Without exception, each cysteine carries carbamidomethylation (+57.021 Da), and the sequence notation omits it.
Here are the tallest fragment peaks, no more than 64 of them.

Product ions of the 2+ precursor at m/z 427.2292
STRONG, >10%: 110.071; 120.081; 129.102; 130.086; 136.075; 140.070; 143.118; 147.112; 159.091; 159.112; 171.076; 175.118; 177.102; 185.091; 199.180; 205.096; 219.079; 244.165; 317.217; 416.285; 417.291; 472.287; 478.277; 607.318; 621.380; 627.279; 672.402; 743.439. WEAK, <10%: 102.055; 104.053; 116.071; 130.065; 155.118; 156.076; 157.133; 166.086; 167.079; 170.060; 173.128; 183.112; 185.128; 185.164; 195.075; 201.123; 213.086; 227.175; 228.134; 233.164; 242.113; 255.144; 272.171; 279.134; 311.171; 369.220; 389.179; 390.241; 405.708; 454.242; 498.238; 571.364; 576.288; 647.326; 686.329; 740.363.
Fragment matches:
147.112  y1+
498.238  y4+
627.279  y5+
740.363  y6+
227.175  b2+
129.102  y1-H2O+
130.086  y1-NH3+
199.180  a2+
102.055  immonium E
104.053  immonium M
136.075  immonium Y
Interpretation: LLEMGYK (prob. 75%)

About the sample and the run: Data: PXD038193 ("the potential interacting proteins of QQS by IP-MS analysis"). The sample was sourced from Arabidopsis thaliana. Conditions of this sample: material: anthers; time: flower stage 12-15; genotype: QQS overexpression (35S:QQS-GFP); extract: anti-GFP immunoprecipitation. enzyme=trypsin. Acquisition: HCD on LTQ.